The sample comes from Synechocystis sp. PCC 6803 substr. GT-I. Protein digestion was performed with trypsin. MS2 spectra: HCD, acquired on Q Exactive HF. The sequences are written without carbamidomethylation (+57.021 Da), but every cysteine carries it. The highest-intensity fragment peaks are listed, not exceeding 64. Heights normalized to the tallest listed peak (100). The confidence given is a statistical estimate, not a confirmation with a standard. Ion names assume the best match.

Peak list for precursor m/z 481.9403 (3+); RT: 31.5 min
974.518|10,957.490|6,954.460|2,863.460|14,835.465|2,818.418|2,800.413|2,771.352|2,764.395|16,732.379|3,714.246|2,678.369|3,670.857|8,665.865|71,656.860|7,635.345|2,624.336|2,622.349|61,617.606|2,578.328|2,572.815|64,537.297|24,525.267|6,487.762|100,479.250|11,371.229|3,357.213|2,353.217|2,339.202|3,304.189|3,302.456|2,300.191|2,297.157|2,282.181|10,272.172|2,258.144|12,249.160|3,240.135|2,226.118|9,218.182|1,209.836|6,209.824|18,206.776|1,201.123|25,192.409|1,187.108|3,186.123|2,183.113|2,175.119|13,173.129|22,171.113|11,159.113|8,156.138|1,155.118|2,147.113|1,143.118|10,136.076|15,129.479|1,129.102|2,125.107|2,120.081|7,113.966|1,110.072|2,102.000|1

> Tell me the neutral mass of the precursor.
1442.799 Da, found by subtracting 1.00728 from the m/z and multiplying the difference by 3.

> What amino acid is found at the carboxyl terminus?
That is arginine (R).

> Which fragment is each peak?
m/z 175.119: y1+ +R
m/z 678.369: y5+
m/z 974.518: y8+ +PQA
m/z 487.762: y8++
m/z 537.297: y9++ +V
m/z 572.815: y10++ +A
m/z 622.349: y11++ +V
m/z 665.865: y12++ +S
m/z 201.123: b2+ +LS
m/z 300.191: b3+ +V
m/z 371.229: b4+ +A
m/z 635.345: b12++
m/z 732.379: y6-NH3+
m/z 957.490: y8-NH3+
m/z 479.250: y8-NH3++
m/z 656.860: y12-H2O++
m/z 183.113: b2-H2O+
m/z 282.181: b3-H2O+
m/z 353.217: b4-H2O+
m/z 835.465: b9-H2O+
m/z 173.129: a2+
m/z 143.118: VA-CO internal
m/z 159.113: SV-CO internal
m/z 171.113: VA internal
m/z 187.108: SV internal
m/z 226.118: PQ internal
m/z 240.135: SVA-H2O internal
m/z 258.144: SVA internal
m/z 297.157: PQA internal
m/z 357.213: SVAV internal
m/z 136.076: immonium Y

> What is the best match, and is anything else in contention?
LSVAVPQASPYRR - secure, 99%

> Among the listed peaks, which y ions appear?
y1, y5, y8, y9, y10, y11 and y12.